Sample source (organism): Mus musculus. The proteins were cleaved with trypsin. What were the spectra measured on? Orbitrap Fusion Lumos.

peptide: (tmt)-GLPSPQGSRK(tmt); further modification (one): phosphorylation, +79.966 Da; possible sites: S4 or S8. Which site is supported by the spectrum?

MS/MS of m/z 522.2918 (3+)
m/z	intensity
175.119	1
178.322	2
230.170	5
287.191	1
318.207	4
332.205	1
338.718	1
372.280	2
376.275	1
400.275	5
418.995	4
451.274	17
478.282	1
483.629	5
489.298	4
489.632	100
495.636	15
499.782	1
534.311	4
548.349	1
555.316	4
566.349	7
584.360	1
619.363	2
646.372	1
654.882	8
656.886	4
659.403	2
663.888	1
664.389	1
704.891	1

Ion(s) y4²⁺ at 338.718 and y6²⁺ at 451.274: match for S4, no match for S8. Localized to S4: (tmt)-GLPS(ph)PQGSRK(tmt).

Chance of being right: 99%
Assigned peaks:
precursor-H3PO4³⁺: 489.632
y6²⁺: 451.274
b4-H3PO4: 566.349
b2: 400.275
whole tag: 230.170
y8-H3PO4²⁺: 534.311
y4-NH3: 659.403
a2: 372.280
y1: 376.275
y4²⁺: 338.718
b1: 287.191